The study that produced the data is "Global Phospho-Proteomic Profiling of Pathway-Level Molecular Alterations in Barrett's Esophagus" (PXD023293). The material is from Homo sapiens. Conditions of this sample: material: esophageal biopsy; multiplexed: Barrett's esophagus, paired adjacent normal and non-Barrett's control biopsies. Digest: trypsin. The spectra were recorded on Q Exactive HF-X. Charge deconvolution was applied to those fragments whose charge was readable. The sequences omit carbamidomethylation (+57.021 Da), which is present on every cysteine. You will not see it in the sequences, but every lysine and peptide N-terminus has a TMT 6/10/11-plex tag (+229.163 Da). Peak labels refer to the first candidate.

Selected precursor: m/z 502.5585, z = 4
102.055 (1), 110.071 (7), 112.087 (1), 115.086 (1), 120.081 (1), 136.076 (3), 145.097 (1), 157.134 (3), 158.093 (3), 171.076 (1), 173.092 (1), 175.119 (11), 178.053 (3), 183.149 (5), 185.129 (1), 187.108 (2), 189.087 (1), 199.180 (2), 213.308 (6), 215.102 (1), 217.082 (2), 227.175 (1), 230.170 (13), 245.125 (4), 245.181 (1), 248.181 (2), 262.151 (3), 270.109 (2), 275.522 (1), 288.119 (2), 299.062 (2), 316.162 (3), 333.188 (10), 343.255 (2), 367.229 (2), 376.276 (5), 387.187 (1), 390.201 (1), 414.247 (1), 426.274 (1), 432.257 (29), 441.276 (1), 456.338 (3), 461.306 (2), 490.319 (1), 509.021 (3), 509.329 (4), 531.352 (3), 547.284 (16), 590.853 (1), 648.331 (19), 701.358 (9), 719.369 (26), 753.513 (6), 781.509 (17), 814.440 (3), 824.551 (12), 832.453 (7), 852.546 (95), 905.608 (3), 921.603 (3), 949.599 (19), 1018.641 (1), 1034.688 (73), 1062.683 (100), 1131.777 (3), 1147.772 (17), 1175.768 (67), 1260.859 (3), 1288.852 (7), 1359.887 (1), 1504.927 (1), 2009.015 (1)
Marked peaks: 175.119 is y1, 262.151 is y2, 333.188 is y3, 432.257 is y4, 547.284 is y5, 648.331 is y6, 719.369 is y7, 832.453 is y8, 367.229 is b1, 781.509 is b3, 852.546 is b4, 949.599 is b5, 1062.683 is b6, 1175.768 is b7, 1288.852 is b8, 1359.887 is b9, 158.093 is y1-NH3, 245.125 is y2-NH3, 316.162 is y3-NH3, 414.247 is y4-H2O, 701.358 is y7-H2O, 814.440 is y8-H2O, 753.513 is a3, 824.551 is a4, 921.603 is a5, 1034.688 is a6, 1147.772 is a7, 1260.859 is a8, 145.097 is int. AT-CO, 157.134 is int. IA-CO, 173.092 is int. AT, 185.129 is int. IA, 187.108 is int. DV-CO, 189.087 is int. TD-CO, 199.180 is int. IL-CO, 215.102 is int. DV, 217.082 is int. TD, 227.175 is int. IL, 270.109 is int. ATD-H2O, 288.119 is int. ATD, 387.187 is int. ATDV, 110.071 is H immonium, 112.087 is R-NH3 immonium, 230.170 is tag ion
Match: HGKAPILIATDVASR (prob. 0.99)
Modified residues: only the fixed ones
Theoretical neutral mass: 2006.2042 Da
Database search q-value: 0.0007
Source protein: Probable ATP-dependent RNA helicase DDX5 (DDX5, P17844)
Position in protein: 389-403
Neutral mass: 2006.205 Da
Residues whose order the peaks leave open: G2-K3